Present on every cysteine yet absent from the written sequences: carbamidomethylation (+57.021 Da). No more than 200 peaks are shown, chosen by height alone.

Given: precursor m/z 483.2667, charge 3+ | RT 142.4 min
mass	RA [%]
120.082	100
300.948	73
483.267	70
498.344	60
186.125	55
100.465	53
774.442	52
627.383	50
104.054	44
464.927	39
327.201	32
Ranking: {"NVLDTMFELLPR": "strong, 90%"}
Chemical formula: C65H106N16O19S
Calculated monoisotopic mass: 1446.7541 Da
Share of listed intensity explained: 63%
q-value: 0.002
From protein: Two pore channel protein 1 (TPCN1, Q9ULQ1)
Location: 555-566
Assigned peaks: y4 at 498.34 | y5 at 627.38 | y6 at 774.44 | b3 at 327.20 | a2 at 186.13 | Imm-M at 104.05 | Imm-F at 120.08

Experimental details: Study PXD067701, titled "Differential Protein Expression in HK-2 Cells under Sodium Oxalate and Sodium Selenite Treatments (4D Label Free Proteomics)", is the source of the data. The sample was taken from Homo sapiens. The sample: strain: HK-2; material: cells; treatment: sodium oxalate. Protease for the digest: trypsin. The instrument in this experiment was Q Exactive; ions were fragmented by HCD.